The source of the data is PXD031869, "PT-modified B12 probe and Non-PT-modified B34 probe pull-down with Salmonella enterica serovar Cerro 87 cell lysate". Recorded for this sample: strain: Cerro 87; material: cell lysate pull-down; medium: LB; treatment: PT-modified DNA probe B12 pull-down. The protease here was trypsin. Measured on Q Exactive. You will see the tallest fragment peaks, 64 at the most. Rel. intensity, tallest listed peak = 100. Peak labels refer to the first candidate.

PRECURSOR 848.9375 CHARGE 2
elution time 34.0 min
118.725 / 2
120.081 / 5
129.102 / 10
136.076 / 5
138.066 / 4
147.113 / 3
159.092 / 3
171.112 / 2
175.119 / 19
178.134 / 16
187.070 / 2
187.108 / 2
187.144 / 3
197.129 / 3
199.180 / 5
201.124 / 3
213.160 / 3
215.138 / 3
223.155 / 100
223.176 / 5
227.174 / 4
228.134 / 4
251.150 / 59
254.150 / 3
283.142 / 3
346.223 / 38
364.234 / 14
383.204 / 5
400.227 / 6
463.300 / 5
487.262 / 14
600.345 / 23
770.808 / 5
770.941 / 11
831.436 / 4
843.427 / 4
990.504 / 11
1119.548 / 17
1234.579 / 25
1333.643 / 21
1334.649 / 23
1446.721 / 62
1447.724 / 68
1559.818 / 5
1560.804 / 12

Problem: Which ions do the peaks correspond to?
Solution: 120.081: immonium F, 175.119: y1, 199.180: IL-28 internal, 201.124: IS internal, 213.160: LV internal, 223.155: a2, 227.174: IL internal, 251.150: b2, 346.223: b3-18, 364.234: b3, 383.204: y3-17, 400.227: y3, 463.300: b4, 487.262: y4, 600.345: y5, 843.427: y7, 990.504: y8, 1119.548: y9, 1234.579: y10, 1333.643: y11, 1334.649: y11 13C, 1446.721: y12, 1447.724: y12 13C, 1559.818: y13

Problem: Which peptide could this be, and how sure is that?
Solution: HILVDEFQDISPQR, 0.99

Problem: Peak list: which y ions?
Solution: y1, y3, y4, y5, y7, y8, y9, y10, y11, y12 and y13.

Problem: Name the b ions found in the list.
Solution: b2, b3 and b4.